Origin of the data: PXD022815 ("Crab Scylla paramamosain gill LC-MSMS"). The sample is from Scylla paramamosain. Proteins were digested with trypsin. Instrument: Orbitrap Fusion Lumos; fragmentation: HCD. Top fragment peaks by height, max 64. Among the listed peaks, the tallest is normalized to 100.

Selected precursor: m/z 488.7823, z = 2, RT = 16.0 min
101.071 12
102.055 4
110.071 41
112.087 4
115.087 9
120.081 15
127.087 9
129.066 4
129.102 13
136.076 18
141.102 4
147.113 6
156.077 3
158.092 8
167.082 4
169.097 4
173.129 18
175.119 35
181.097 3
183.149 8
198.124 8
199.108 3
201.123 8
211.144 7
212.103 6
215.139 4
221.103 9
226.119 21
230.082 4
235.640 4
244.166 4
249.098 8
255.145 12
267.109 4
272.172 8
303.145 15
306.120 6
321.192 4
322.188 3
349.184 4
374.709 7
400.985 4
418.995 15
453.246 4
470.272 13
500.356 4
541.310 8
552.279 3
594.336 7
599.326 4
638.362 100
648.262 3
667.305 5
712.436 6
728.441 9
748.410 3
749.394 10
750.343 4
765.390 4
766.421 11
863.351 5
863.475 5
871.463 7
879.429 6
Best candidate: LPQPAPTPR (confidence 99%)
Formula: C44H73N13O12 | Calculated monoisotopic mass: 975.5502 Da | Precursor mass error: -0.1 ppm | Matched intensity: 50% | Backbone bonds with an ion: 7 of 8 | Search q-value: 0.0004 | Organism: Scylla paramamosain | Observed mass: 975.550 Da
Fragment annotation: imm(Q) at 101.071; imm(R-NH3) at 112.087; internal-PA-CO at 141.102; y(1)-NH3 at 158.092; internal-PA at 169.097; y(1) at 175.119; internal-PT-H2O at 181.097; a(2) at 183.149; internal-PQ-CO at 198.124; internal-PT at 199.108; b(2) at 211.144; internal-PQ at 226.119; y(4)(2+) at 235.640; y(2)-NH3 at 255.145; y(2) at 272.172; b(3)-H2O at 321.192; y(7)-H2O(2+) at 374.709; y(4)-NH3 at 453.246; y(4) at 470.272; y(5) at 541.310; y(6) at 638.362; y(7)-H2O at 748.410; y(7)-NH3 at 749.394; y(7) at 766.421; y(8) at 863.475